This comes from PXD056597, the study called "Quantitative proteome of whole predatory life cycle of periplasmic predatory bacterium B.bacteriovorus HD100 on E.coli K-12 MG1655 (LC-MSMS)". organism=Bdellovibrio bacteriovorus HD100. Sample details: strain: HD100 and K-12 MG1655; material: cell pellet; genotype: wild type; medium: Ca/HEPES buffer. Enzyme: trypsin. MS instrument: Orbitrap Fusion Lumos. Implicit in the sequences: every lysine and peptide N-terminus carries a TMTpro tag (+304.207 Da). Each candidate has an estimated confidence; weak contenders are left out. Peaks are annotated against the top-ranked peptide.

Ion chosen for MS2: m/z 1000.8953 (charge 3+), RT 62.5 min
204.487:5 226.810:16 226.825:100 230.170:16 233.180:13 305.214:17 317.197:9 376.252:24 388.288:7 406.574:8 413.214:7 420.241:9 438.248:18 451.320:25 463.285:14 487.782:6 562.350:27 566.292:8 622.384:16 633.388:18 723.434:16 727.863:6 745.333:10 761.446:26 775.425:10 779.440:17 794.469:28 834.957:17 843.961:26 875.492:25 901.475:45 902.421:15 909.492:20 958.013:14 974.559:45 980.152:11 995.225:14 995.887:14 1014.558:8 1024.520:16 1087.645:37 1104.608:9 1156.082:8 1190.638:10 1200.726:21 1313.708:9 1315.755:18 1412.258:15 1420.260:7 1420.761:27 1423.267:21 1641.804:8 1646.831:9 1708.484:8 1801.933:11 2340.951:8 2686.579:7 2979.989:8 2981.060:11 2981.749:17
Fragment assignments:
451.320  y1
622.384  y3
723.434  y4
794.469  y5
909.492  y6
1024.520  y7
779.440  y9²⁺
843.961  y10²⁺
376.252  b1
463.285  b2
562.350  b3
633.388  b4
761.446  b5
875.492  b6
974.559  b7
1087.645  b8
1200.726  b9
834.957  y10-H2O²⁺
995.225  p-NH3³⁺
413.214  VAQN internal
305.214  whole tag
Match: ASVAQNVILNETKDDATGNK, high, 99%
Modified residues: only the fixed ones
Monoisotopic mass: 2999.6709 Da
Bonds covered: 17 of 19
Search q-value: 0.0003
From protein: Major outer membrane protein (Bd0427, Q6MQN4)
Residues: 286-305
Protein's organism: Bdellovibrio bacteriovorus
Measured neutral mass: 2999.664 Da
Residues whose order the peaks leave open: T12-K13, G18-N19